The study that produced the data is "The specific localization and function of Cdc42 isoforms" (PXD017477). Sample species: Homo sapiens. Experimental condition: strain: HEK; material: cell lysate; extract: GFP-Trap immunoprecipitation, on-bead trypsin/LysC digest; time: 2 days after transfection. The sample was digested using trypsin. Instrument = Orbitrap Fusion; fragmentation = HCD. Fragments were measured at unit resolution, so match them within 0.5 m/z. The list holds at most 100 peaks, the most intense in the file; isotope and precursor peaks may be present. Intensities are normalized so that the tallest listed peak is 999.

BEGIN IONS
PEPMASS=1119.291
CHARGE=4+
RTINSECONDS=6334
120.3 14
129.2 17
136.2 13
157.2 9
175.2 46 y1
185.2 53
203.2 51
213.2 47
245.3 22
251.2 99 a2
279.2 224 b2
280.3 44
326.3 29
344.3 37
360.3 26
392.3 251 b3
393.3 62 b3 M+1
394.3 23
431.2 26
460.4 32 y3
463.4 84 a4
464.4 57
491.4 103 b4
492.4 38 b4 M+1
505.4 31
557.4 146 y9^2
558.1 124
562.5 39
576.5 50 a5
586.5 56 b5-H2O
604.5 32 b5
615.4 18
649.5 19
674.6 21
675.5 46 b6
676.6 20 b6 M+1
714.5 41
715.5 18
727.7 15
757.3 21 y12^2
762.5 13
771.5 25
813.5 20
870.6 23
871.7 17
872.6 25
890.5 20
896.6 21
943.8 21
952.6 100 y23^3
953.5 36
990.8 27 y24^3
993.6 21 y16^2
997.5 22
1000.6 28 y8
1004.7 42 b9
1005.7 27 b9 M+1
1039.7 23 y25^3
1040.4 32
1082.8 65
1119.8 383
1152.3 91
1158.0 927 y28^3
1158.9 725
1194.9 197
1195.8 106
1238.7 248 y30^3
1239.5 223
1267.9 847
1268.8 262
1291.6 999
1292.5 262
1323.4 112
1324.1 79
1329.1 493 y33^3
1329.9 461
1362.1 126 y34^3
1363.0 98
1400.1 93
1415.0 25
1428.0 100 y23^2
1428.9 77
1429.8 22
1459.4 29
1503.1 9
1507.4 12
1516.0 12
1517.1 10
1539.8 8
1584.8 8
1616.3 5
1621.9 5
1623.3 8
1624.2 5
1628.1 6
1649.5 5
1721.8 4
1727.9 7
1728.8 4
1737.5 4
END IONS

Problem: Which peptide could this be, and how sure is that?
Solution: FMLVLASNQPEQFDWAINDRINEMVHFDLPGQEERER - 98%

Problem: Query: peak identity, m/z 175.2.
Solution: The annotation at m/z 175.2 is y1, which stands for the last residue (R), charge 1+.

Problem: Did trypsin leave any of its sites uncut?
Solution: 2 missed: after R20 and R35.